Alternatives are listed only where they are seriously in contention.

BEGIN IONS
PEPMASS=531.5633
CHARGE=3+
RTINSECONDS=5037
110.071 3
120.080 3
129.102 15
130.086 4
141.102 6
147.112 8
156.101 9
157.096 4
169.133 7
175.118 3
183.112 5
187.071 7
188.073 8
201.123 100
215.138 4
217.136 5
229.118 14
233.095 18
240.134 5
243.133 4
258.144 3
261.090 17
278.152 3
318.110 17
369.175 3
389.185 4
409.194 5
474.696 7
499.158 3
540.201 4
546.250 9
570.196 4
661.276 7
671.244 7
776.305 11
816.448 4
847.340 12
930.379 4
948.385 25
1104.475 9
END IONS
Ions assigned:
y1 +K: 147.112
y2 +M: 278.152
y3 +M: 409.194
y4 +H: 546.250
y5 +D: 661.276
y6 +D: 776.305
y7 +A: 847.340
y8 +T: 948.385
y8²⁺: 474.696
y10 +GV: 1104.475
b2 +DI: 229.118
y1-H2O: 129.102
y1-NH3: 130.086
y8-H2O: 930.379
a2: 201.123
internal GV: 157.096
internal EG: 187.071
internal ME-CO: 233.095
internal GVT-H2O: 240.134
internal GVT: 258.144
internal ME: 261.090
internal MEG: 318.110
internal DDHM: 499.158
imm H: 110.071
Match: DIMEGVTADDHMMK
ID confidence: very high
Error: +0.0 ppm
Explained intensity: 79%
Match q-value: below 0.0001
Observed mass: 1591.668 Da

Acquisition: The material is from Mus musculus. The study asks how Anks3 mediates cilia-dependent polycystin signaling in the kidney. Anks3 was immunoprecipitated from primary kidney cell cultures of an inducible Pkd1 conditional mouse line, with (Pkd1 knockout) or without (wild type) in vitro doxycycline induction, three mice each. The Anks3 interactors and phosphorylation changes were compared by label-free proteomics. Conditions of this sample: strain: Pkd1 flox/flox; Pax8rtTA; TetOCre; material: primary kidney cell culture; extract: anti-Anks3 immunoprecipitate, 75 kDa gel band. Peptides were generated by digestion with trypsin. Instrument used: Q Exactive Plus.